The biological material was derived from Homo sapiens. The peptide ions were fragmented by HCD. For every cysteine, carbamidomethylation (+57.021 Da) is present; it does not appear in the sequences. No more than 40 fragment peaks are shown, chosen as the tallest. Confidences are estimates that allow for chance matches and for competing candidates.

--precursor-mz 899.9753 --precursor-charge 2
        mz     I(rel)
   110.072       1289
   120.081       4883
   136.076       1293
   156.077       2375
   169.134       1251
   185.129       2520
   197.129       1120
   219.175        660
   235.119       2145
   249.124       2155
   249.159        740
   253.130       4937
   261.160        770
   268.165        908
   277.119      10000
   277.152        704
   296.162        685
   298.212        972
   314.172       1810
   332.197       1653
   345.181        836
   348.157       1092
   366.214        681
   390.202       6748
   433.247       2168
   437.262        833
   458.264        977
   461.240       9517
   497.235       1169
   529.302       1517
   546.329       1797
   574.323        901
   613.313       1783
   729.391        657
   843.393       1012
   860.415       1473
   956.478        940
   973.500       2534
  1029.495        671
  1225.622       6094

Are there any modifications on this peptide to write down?
No, none.

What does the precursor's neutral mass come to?
The value is 1797.936 Da, the product of (m/z − 1.00728) and 2.

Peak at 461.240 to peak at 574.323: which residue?
With a residue mass of 113.084, leucine or isoleucine (L/I) matches the gap of 113.083.

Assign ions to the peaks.
110.072 → H immonium
120.081 → F immonium
136.076 → Y immonium
156.077 → y1
169.134 → internal PV-CO
185.129 → internal IA
197.129 → internal PV
235.119 → y2-H2O
249.124 → a2
249.159 → internal YL-CO
253.130 → y2
268.165 → internal PVA
277.119 → b2
277.152 → internal YL
296.162 → internal EIA-H2O
298.212 → internal IAL
314.172 → internal EIA
366.214 → y3
390.202 → b3
433.247 → a4
461.240 → b4
497.235 → internal PVAND
546.329 → a5
574.323 → b5
613.313 → y11++
729.391 → y6
1029.495 → y9
1225.622 → y11

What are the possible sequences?
FEIALPVANDSYLLPH (99%)

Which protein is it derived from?
Leucine-rich repeat serine/threonine-protein kinase 1 (LRRK1, Q38SD2), residues 978 to 993.

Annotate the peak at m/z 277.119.
mz=277.119; ion=b2; description=the first 2 residues (FE), charge 1+

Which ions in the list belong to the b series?
b2, b3, b4 and b5.

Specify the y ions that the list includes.
y1, y2, y3, y6, y9 and y11.